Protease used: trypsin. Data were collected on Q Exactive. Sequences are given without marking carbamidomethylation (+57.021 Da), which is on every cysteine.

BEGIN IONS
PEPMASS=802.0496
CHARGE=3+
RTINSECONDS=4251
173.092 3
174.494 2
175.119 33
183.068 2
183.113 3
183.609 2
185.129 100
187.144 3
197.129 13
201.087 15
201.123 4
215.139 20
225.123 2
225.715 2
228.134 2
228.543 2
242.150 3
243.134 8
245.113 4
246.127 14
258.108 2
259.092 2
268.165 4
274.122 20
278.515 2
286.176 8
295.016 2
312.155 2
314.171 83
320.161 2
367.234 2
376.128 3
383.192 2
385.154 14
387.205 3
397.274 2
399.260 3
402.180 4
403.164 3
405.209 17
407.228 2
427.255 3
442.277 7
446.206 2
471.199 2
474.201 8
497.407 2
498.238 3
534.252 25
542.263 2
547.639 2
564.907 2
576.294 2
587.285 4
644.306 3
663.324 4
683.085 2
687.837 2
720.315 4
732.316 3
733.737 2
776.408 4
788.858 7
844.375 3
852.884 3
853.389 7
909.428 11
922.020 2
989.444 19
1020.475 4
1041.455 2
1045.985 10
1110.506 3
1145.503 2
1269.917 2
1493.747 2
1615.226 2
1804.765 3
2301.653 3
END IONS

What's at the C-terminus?
Arginine, symbol R.

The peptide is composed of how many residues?
Length: 20 residues.

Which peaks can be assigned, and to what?
175.119: y1 +R; 405.209: y3 +TE; 534.252: y4 +E; 720.315: y6 +AD; 732.316: y12^2; 788.858: y13^2 +L; 852.884: y14^2 +Q; 909.428: y15^2 +L; 989.444: y16^2 +C; 1045.985: y17^2 +I; 1110.506: y18^2 +E; 185.129: b2 +LA; 314.171: b3 +E; 427.255: b4 +I; 587.285: b5 +C; 844.375: y14-NH3^2; 286.176: a3; 399.260: a4; 173.092: internal AE-CO; 201.087: internal AE; 215.139: internal EI-CO; 225.123: internal EI-H2O; 242.150: internal LQ; 243.134: internal EI; 246.127: internal IC-CO; 259.092: internal EE; 274.122: internal IC; 385.154: internal EIC-H2O; 387.205: internal ICL; 402.180: internal CLQ; 403.164: internal EIC; 474.201: internal AEIC

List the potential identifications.
LAEICLQLEEEEARADETER [0.99]

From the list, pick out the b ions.
b2, b3, b4 and b5.

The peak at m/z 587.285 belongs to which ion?
m/z 587.285 = b5; the first 5 residues (LAEIC), charge 1+.